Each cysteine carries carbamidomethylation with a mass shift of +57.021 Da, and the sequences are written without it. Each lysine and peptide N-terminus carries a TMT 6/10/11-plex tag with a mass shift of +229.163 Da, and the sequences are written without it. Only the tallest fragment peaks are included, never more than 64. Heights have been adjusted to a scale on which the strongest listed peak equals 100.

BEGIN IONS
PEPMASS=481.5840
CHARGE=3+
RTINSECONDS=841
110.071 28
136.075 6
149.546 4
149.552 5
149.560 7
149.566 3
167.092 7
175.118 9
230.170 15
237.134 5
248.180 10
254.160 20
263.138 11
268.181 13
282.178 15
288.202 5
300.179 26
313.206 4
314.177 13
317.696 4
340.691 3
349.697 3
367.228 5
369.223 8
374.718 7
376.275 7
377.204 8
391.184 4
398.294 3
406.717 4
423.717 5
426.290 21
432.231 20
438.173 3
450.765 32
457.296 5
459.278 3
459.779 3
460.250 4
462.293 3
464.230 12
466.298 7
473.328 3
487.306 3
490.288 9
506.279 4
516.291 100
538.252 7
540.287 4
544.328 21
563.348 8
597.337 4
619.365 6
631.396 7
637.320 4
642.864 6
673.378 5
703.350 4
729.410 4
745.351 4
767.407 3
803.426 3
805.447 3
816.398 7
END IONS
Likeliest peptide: M[+15.9949]LHANDPRPF, probability 99%
Modified residues: oxidation on M1
Elemental formula: C61[13C]4H100N17[15N]O17S
Bond coverage: 7 of 9
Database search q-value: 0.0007
From protein: Putative chromatin structure-remodeling complex protein (CTHT_0030980, G0S475)
Location: 590-599
Neutral mass: 1441.730 Da
Residues whose order the peaks leave open: P7-R8, P9-F10
Annotation: y4 = 516.291; imm(H) = 110.071; b2-CH4SO = 426.290; tag ion = 230.170; b3^2 = 314.177; b6^2 = 464.230; y2 = 263.138; b2 = 490.288; b1 = 377.204; b3-CH4SO = 563.348; y7 = 816.398; parent-CH4SO^3 = 460.250; b5^2 = 406.717; HAND internal = 438.173; b4^2 = 349.697; a2 = 462.293; b4-H2O^2 = 340.691

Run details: The sample is from Thermochaetoides thermophila. Digestion protease: trypsin. The instrument was Q Exactive Plus, and the fragmentation method was HCD.